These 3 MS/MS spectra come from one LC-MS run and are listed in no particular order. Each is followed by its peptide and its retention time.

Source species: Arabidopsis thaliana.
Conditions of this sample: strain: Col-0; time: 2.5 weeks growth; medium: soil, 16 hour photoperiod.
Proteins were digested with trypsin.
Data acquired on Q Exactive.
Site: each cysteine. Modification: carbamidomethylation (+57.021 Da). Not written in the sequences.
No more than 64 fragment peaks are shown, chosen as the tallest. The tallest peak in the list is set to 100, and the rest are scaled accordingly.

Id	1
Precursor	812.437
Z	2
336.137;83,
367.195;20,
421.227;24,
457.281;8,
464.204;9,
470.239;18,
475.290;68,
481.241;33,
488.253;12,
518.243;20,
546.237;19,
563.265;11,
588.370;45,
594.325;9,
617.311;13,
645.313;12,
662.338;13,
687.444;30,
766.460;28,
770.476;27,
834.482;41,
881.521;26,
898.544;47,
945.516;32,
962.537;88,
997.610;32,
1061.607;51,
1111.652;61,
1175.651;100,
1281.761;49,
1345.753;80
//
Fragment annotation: 475.290 = y(5); 588.370 = y(6); 687.444 = y(7); 834.482 = y(8); 962.537 = y(9); 1061.607 = y(10); 1175.651 = y(11); 1345.753 = y(13); 336.137 = b(3); 563.265 = b(5); 662.338 = b(6); 457.281 = y(5)-H2O; 770.476 = y(8)-CH4SO; 898.544 = y(9)-CH4SO; 945.516 = y(9)-NH3; 997.610 = y(10)-CH4SO; 1111.652 = y(11)-CH4SO; 1281.761 = y(13)-CH4SO; 546.237 = b(5)-NH3; 645.313 = b(6)-NH3; 488.253 = internal QM[Oxidation]VI
Interpretation: FMGLNVQM[Oxidation]VILGTGK, 99%
RT (min): 42.5

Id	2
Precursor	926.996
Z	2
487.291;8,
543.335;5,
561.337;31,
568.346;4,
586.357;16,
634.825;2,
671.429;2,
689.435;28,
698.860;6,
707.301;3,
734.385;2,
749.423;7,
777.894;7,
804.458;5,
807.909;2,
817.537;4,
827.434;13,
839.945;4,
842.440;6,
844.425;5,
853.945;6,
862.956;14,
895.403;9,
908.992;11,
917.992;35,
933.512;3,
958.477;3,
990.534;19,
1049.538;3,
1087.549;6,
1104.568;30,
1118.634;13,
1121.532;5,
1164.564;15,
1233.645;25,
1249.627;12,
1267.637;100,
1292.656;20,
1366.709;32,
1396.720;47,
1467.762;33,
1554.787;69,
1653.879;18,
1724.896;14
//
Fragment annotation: 561.337 = y(5); 689.435 = y(6); 804.458 = y(7); 933.512 = y(8); 990.534 = y(9); 1104.568 = y(10); 1267.637 = y(11); 1366.709 = y(12); 1467.762 = y(13); 734.385 = y(13)++; 1554.787 = y(14); 777.894 = y(14)++; 1653.879 = y(15); 827.434 = y(15)++; 1724.896 = y(16); 862.956 = y(16)++; 487.291 = b(5); 586.357 = b(6); 749.423 = b(7); 1049.538 = b(10); 1164.564 = b(11); 1292.656 = b(12); 853.945 = b(16)++; 1087.549 = y(10)-NH3; 1249.627 = y(11)-H2O; 568.346 = b(6)-H2O; 917.992 = p-H2O++
Interpretation: KAVSTVYNGEDKPGFLK, 99%
RT (min): 28.2

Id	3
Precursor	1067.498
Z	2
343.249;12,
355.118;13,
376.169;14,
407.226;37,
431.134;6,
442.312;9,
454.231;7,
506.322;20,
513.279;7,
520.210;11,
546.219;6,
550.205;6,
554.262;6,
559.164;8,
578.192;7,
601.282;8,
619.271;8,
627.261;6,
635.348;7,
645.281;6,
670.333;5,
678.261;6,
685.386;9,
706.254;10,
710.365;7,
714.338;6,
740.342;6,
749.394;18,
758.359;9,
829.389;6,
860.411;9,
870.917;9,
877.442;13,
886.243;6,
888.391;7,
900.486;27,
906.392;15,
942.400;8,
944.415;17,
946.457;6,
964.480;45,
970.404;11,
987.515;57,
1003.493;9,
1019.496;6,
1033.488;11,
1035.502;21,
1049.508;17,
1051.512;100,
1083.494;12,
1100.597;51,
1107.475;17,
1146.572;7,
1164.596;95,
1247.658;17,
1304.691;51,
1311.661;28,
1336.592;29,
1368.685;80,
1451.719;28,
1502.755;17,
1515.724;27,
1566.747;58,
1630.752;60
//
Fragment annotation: 407.226 = y(3); 635.348 = y(5); 749.394 = y(6); 877.442 = y(7); 964.480 = y(8); 1051.512 = y(9); 1164.596 = y(10); 1311.661 = y(11); 1368.685 = y(12); 1515.724 = y(13); 758.359 = y(13)++; 1630.752 = y(14); 944.415 = y(16)++; 619.271 = b(5); 970.404 = b(8); 1083.494 = b(9); 685.386 = y(6)-CH4SO; 860.411 = y(7)-NH3; 900.486 = y(8)-CH4SO; 946.457 = y(8)-H2O; 987.515 = y(9)-CH4SO; 1033.488 = y(9)-H2O; 1100.597 = y(10)-CH4SO; 1146.572 = y(10)-H2O; 1247.658 = y(11)-CH4SO; 1304.691 = y(12)-CH4SO; 1451.719 = y(13)-CH4SO; 1566.747 = y(14)-CH4SO; 870.917 = y(15)-H2O++; 942.400 = a(8); 1035.502 = p-CH4SO++
Interpretation: VFEQDM[Oxidation]GFLSSQNEVLM[Oxidation]K, 99%
Probably co-isolated: FNDEFM[Oxidation]TQYDNNFGYSK, 2+, precursor 1068.44. Ions: 454.231 = y(4); 829.389 = y(7); 1107.475 = y(9); 1336.592 = y(11)
RT (min): 37.2